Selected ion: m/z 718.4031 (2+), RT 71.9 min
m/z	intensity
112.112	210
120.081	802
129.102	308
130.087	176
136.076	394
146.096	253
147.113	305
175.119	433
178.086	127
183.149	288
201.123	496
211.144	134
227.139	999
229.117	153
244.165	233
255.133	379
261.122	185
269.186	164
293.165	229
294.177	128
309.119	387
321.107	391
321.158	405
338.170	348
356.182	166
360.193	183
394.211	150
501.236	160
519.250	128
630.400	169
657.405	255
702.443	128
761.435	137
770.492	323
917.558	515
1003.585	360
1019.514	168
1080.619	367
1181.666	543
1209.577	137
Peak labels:
ion	m/z
y1 +R	175.119
y5	657.405
y6 +I	770.492
y7 +F	917.558
y8 +Y	1080.619
y9 +T	1181.666
b2 +[Delta:H(2)C(2)]-DI	255.133
b3 +T	356.182
b4 +Y	519.250
b3-H2O	338.170
b4-H2O	501.236
a2	227.139
imm. F	120.081
imm. Y	136.076
Sequence: [Delta:H(2)C(2)]-DITYFIQQLLR
Match confidence: likely
Observed mass: 1434.792 Da

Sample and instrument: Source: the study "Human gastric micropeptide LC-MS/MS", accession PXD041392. Biological source: Homo sapiens. Experimental condition: extract: 3-10 kDa ultrafiltration fraction. The peptides result from digestion with trypsin. Fragment spectra were generated by HCD and measured on Orbitrap Fusion Lumos.